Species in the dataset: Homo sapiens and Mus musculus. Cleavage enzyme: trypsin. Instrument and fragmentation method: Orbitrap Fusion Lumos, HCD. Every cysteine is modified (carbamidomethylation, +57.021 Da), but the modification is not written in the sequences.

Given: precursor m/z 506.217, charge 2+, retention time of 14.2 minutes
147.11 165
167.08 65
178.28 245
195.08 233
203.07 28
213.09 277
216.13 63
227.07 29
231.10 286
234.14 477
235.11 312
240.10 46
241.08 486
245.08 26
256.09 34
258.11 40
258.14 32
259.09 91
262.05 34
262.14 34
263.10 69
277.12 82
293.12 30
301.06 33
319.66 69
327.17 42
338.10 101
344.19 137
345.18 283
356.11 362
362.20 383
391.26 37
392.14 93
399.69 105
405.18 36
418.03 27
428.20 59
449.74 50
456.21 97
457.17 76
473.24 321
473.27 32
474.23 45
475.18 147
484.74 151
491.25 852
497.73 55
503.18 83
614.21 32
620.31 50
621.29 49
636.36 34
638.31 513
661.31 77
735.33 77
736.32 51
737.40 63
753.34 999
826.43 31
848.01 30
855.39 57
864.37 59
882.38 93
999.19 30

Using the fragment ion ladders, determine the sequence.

Charge 2+ and m/z 506.217 put the neutral mass of the precursor at 1010.419 Da.

y ions read from the C-terminal end; the starting point is water plus a proton (19.018):
y1 147.11: +128.09 = K
y2 234.14: +87.03 = S
y3 362.20: +128.06 = Q
y4 491.25: +129.05 = E
y5 638.31: +147.06 = F
y6 753.34: +115.03 = D
y7 882.38: +129.04 = E
Delta (MH+ - last y): 129.05 = E

The peptide EEDFEQSK is the match, with a theoretical mass of 1010.419 Da.

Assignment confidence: 0.99
Fragment annotation: y1 147.11, y2-H2O 216.13, ED-H2O internal 227.07, a2 231.10, y2 234.14, DF-CO internal 235.11, EQ-H2O internal 240.10, b2-H2O 241.08, ED internal 245.08, EQ internal 258.11, b2 259.09, DF internal 263.10, FE internal 277.12, y5^2 319.66, y3-H2O 344.19, y3-NH3 345.18, b3-H2O 356.11, y3 362.20, EDF internal 392.14, FEQ internal 405.18, y4-H2O 473.24, y4 491.25, b4-H2O 503.18, y5-H2O 620.31, y5-NH3 621.29, y5 638.31, y6-H2O 735.33, y6-NH3 736.32, y6 753.34, y7-H2O 864.37, y7 882.38